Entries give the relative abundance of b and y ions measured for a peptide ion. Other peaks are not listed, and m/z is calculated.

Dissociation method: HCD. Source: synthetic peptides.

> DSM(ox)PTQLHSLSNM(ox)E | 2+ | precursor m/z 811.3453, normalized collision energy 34
- 148.060:20 "y1+"
- 203.066:43 "b2+"
- 295.096:94 "y2+"
- 350.102:100 "b3+"
- 409.139:28 "y3+"
- 496.171:16 "y4+"
- 636.798:12 "y11++"
- 676.261:6 "b6+"
- 696.287:8 "y6+"
- 789.345:7 "b7+"
- 833.346:39 "y7+"
- 926.404:10 "b8+"
- 946.430:24 "y8+"
- 1013.436:13 "b9+"
- 1126.520:11 "b10+"
- 1175.536:8 "y10+"
- 1213.552:8 "b11+"
- 1272.589:41 "y11+"

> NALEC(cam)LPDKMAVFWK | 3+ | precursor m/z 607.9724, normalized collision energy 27
- 147.113:4 "y1+"
- 186.087:23 "b2+"
- 299.171:12 "b3+"
- 333.192:7 "y2+"
- 428.214:1 "b4+"
- 455.254:1 "y7++"
- 480.261:7 "y3+"
- 561.294:11 "y9++"
- 579.329:2 "y4+"
- 617.836:8 "y10++"
- 650.366:2 "y5+"
- 697.852:26 "y11++"
- 762.373:62 "y12++"
- 781.407:4 "y6+"
- 818.915:100 "y13++"
- 854.433:14 "y14++"
- 909.502:2 "y7+"
- 1121.581:14 "y9+"
- 1234.665:1 "y10+"

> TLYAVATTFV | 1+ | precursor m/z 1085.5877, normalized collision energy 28
- 215.139:15 "b2+"
- 265.155:11 "y2+"
- 366.202:7 "y3+"
- 378.202:40 "b3+"
- 449.239:100 "b4+"
- 467.250:4 "y4+"
- 538.287:5 "y5+"
- 548.308:66 "b5+"
- 619.345:64 "b6+"
- 637.356:3 "y6+"
- 720.393:16 "b7+"
- 821.440:6 "b8+"
- 968.509:3 "b9+"

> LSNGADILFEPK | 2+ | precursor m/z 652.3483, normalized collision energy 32
- 147.113:7 "y1+"
- 201.123:31 "b2+"
- 244.166:100 "y2+"
- 315.166:2 "b3+"
- 372.188:4 "b4+"
- 373.208:16 "y3+"
- 443.225:5 "b5+"
- 520.277:36 "y4+"
- 552.290:1 "y10++"
- 558.252:7 "b6+"
- 595.806:1 "y11++"
- 633.361:42 "y5+"
- 671.336:4 "b7+"
- 746.445:22 "y6+"
- 861.472:40 "y7+"
- 932.509:16 "y8+"
- 989.530:34 "y9+"
- 1103.573:27 "y10+"
- 1190.605:22 "y11+"

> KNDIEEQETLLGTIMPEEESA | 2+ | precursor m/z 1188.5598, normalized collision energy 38
- 177.087:35 "y2+"
- 358.172:15 "b3+"
- 435.172:15 "y4+"
- 471.256:23 "b4+"
- 564.215:6 "y5+"
- 600.299:22 "b5+"
- 661.268:100 "y6+"
- 729.341:23 "b6+"
- 792.308:25 "y7+"
- 857.400:19 "b7+"
- 986.443:18 "b8+"
- 1087.490:24 "b9+"
- 1200.574:26 "b10+"
- 1313.658:7 "b11+"